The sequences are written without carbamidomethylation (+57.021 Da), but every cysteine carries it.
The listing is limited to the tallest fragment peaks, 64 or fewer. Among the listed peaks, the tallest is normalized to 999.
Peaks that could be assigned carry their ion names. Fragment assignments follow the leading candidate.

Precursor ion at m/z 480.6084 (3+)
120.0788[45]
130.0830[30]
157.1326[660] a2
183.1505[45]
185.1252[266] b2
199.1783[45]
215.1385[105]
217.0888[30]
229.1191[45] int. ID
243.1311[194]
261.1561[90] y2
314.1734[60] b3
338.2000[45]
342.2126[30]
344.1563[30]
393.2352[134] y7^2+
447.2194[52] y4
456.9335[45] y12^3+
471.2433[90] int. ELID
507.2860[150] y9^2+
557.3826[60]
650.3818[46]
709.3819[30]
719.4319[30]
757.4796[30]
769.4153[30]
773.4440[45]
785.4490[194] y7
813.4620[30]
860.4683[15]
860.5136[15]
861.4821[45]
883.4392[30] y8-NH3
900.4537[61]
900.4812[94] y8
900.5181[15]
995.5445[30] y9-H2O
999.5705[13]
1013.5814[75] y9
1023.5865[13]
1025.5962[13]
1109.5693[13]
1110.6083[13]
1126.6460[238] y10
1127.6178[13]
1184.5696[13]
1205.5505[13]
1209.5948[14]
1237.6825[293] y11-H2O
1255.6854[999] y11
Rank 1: AIELIDPLKGENK 99%
Formula: C64H110N16O21
Calculated mass: 1438.8031 Da
Error: +0.2 ppm
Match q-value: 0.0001
Precursor neutral mass: 1438.803 Da
Order not shown by the fragments: P7-K9, G10-E11, N12-K13

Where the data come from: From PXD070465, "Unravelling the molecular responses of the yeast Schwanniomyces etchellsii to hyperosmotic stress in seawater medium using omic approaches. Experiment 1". The sample: organism: Schwanniomyces etchellsii; strain: CECT 11406; material: yeast cells. The digesting enzyme was trypsin. MS/MS acquired on TripleTOF 6600+.